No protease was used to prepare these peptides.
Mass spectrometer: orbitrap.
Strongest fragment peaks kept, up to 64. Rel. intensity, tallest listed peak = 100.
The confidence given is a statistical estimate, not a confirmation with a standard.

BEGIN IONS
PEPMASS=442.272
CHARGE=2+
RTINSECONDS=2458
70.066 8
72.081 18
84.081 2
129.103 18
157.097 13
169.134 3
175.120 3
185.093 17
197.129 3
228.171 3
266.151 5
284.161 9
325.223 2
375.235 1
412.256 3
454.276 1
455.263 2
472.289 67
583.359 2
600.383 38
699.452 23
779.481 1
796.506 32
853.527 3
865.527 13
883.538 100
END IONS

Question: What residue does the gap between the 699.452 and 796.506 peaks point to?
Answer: The interval measures 97.054 and matches proline (P), residue mass 97.053.

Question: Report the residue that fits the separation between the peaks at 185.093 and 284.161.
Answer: Delta = 99.068; match: valine (V) (residue mass 99.068).

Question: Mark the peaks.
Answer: 70.066 is immonium P, 72.081 is immonium V, 84.081 is immonium K-NH3, 157.097 is a2, 169.134 is internal-PV-CO, 175.120 is y1, 185.093 is b2, 197.129 is internal-PV, 228.171 is internal-VK, 266.151 is b3-H2O, 284.161 is b3, 325.223 is internal-PVK, 375.235 is y3, 412.256 is b4, 454.276 is y4-H2O, 455.263 is y4-NH3, 472.289 is y4, 583.359 is y5-NH3, 600.383 is y5, 699.452 is y6, 779.481 is y7-NH3, 796.506 is y7, 883.538 is precursor

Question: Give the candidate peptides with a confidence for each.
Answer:
1) SPVKPLSR (confidence 99%)

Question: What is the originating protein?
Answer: Microprocessor complex subunit DGCR8 (DGCR8, Q8WYQ5), residues 377 to 384.

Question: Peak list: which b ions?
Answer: b2, b3 and b4.

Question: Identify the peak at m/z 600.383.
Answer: The peak at m/z 600.383 comes from y5, that is, the last 5 residues (KPLSR), charge 1+.